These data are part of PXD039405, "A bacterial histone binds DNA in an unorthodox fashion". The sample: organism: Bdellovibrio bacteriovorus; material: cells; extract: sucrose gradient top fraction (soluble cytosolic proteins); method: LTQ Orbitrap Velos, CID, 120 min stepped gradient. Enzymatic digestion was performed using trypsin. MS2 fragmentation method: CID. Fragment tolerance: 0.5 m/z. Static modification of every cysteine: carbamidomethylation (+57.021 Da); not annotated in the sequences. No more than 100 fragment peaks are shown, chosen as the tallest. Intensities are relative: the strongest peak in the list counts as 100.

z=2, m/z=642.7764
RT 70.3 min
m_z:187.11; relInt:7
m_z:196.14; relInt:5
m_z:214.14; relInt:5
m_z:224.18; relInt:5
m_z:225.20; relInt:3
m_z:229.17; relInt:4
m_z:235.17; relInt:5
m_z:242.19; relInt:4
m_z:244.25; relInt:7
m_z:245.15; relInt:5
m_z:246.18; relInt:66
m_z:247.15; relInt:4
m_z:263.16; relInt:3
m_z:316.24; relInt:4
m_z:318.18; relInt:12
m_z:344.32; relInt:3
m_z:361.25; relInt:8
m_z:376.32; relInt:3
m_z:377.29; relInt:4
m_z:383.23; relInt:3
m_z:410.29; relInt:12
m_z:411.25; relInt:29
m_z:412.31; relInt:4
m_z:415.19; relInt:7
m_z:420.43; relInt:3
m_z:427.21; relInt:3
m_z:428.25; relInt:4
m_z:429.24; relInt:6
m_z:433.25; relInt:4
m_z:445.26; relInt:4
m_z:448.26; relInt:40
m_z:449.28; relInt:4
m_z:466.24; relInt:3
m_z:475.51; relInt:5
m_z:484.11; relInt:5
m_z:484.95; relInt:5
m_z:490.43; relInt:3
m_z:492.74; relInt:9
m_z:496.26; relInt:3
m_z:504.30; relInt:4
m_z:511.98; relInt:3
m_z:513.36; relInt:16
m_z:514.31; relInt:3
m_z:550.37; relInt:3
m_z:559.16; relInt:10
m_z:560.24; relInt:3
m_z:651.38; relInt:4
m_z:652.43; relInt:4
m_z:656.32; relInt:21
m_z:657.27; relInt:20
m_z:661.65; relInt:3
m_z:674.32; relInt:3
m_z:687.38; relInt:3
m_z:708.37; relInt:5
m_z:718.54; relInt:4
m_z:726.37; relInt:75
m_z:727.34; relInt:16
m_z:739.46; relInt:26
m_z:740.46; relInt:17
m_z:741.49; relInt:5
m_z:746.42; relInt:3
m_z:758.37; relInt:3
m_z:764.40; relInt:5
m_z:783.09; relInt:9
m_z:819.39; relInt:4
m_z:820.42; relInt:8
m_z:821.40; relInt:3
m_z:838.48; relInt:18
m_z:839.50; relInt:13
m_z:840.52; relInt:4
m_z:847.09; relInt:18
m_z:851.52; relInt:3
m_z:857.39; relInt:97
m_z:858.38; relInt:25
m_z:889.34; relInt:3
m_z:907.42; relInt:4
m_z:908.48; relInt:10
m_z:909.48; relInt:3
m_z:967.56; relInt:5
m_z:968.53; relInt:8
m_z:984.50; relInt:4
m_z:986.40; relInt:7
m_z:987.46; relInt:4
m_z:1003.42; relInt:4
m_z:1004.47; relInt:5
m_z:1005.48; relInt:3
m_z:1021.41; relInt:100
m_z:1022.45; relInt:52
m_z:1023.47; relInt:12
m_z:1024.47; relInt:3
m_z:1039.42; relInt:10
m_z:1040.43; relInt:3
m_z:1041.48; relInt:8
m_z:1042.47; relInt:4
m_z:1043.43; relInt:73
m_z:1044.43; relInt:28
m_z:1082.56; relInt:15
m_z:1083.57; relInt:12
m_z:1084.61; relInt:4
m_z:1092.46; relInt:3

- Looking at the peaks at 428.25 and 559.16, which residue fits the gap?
  The interval measures 130.91 and matches methionine (M), residue mass 131.04.

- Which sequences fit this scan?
  QIGEMDYSDAR (0.90)

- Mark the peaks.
  1021.41 (b9-H2O), 857.39 (y7), 726.37 (y6), 1043.43 (y9), 246.18 (y2), 1022.45 (b9-H2O 13C), 448.26 (y4), 411.25 (b4-NH3), 1044.43 (y9 13C), 858.38 (y7 13C), 656.32 (b6-H2O), 513.36 (y9-H2O^2), 727.34 (y6 13C), 410.29 (b4-H2O), 559.16 (b5), 1039.42 (b9), 820.42 (b7-NH3), 361.25 (y3), 986.40 (y8), 708.37 (y6-H2O), 214.14 (a2), 224.18 (b2-H2O), 428.25 (b4), 907.42 (b8-NH3), 449.28 (y4 13C), 412.31 (b4-NH3 13C), 242.19 (b2), 987.46 (y8 13C), 229.17 (y2-NH3), 819.39 (b7-H2O), 1040.43 (b9 13C), 821.40 (b7-NH3 13C), 674.32 (b6), 1092.46 (b10-H2O), 560.24 (b5 13C)

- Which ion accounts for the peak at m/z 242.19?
  The signal at m/z 242.19 corresponds to b2, namely the first 2 residues (QI), charge 1+.

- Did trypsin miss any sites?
  Zero missed sites.